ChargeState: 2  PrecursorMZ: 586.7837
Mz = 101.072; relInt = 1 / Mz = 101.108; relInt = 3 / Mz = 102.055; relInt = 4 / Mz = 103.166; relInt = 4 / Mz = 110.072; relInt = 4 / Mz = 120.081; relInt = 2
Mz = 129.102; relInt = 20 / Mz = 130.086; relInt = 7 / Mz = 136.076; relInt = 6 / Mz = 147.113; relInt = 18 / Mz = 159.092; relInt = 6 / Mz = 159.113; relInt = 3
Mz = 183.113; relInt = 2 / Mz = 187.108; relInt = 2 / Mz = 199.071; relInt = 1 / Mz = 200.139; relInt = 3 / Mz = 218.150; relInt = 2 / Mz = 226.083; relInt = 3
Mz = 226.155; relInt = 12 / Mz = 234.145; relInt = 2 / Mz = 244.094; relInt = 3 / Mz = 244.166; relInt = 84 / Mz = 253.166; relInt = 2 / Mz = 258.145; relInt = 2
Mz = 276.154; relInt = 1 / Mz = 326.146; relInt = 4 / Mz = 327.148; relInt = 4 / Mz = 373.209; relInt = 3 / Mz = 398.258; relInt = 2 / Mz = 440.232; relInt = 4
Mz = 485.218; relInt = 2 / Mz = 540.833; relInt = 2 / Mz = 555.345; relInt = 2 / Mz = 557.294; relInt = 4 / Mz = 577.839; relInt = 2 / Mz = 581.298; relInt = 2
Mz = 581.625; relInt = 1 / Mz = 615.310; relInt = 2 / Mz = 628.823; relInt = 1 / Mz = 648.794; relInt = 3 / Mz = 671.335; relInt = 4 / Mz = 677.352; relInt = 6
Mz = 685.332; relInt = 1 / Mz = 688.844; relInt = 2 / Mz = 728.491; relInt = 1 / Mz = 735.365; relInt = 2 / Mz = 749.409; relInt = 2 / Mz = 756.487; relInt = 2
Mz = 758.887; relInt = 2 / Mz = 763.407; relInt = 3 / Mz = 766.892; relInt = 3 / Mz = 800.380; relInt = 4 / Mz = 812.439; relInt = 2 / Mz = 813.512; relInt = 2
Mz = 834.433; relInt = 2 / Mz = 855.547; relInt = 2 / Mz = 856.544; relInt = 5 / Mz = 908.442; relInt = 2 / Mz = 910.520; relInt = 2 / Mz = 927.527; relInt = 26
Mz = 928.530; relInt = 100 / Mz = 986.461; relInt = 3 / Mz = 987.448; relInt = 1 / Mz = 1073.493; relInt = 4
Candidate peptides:
1. VSWENPSPEK, confident
Elemental formula: C52H77N13O18
Matched intensity: 22%
Cleavages seen: 8 of 9
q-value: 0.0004
Neutral mass: 1171.553 Da
Stretches of unproven order: P6-S7
Explained peaks:
147.113 → y1 +K
276.154 → y2 +E
373.209 → y3 +P
557.294 → y5 +PS
671.335 → y6 +N
800.380 → y7 +E
986.461 → y8 +W
1073.493 → y9 +S
187.108 → b2 +VS
129.102 → y1-H2O
130.086 → y1-NH3
258.145 → y2-H2O
485.218 → y8-NH3++
159.113 → a2
101.108 → imm K
102.055 → imm E
159.092 → imm W

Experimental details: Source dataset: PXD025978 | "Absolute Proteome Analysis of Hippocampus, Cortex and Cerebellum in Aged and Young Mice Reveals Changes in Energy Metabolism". Sample: Mus musculus. Experimental condition: strain: C57BL/10J; extract: SDS lysate, MED FASP LysC and trypsin digest. The sample was digested using trypsin. Spectra were recorded on Q Exactive HF using HCD fragmentation.